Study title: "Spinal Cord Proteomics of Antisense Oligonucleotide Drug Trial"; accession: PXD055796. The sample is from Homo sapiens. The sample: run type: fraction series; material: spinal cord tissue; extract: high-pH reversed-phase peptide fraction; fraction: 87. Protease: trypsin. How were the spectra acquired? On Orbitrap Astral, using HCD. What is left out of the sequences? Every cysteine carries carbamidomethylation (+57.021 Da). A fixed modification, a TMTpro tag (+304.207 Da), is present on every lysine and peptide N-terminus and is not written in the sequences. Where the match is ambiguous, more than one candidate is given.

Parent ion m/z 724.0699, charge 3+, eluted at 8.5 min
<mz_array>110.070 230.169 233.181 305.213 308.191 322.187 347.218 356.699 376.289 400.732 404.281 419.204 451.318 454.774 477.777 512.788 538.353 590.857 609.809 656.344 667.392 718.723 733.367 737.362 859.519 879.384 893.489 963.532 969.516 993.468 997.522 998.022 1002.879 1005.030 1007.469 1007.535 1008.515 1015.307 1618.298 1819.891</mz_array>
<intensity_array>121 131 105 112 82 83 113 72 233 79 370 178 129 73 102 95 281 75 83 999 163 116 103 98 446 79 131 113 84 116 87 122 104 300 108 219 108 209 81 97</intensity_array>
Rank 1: VINIDFRDPEESK (high)
Explained intensity: 49%
Bond coverage: 7 of 12
Source protein: Prolyl endopeptidase (PREP, P48147)
Protein positions: 313-325
Measured neutral mass: 2169.188 Da
Order taken from the database: I2-D5, F6-R7, P9-E10
Interpreted peaks: {"305.21": "intact tag", "376.29": "a1", "404.28": "b1", "419.20": "internal DFR", "451.32": "y1", "538.35": "y2", "656.34": "y8^2+", "667.39": "y3", "859.52": "b5", "893.49": "y5", "1008.52": "y6"}